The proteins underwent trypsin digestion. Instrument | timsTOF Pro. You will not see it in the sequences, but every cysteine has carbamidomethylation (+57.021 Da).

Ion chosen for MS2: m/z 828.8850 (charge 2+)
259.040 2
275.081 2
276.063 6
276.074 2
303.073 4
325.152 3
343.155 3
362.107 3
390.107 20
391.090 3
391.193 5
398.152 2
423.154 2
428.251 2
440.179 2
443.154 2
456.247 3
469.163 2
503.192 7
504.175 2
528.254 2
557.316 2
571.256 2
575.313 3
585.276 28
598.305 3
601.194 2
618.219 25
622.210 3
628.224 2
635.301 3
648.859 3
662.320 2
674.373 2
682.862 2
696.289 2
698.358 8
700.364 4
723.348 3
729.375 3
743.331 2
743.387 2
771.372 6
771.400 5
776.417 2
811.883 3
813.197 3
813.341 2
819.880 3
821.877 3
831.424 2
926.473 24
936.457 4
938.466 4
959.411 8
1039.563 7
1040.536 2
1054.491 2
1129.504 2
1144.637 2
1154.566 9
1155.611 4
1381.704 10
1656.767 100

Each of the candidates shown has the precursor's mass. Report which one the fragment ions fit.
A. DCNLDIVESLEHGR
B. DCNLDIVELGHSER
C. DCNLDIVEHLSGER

B, namely DCNLDIVELGHSER. Match counts for b and y ions: 11 for A, 15 for B and 11 for C.

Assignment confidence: 0.99
Peak identities: {"1656.767": "parent", "585.276": "y5", "618.219": "b5", "926.473": "y8", "390.107": "b3", "1381.704": "y12", "1154.566": "y10", "959.411": "b8", "698.358": "y6", "503.192": "b4", "1039.563": "y9", "771.372": "y13++", "276.063": "b2", "391.193": "y3", "362.107": "a3", "456.247": "int. NLDI", "819.880": "parent-H2O++", "275.081": "int. CN", "1054.491": "b9-H2O", "1129.504": "b10", "528.254": "y4", "813.341": "b7-NH3", "601.194": "b5-NH3"}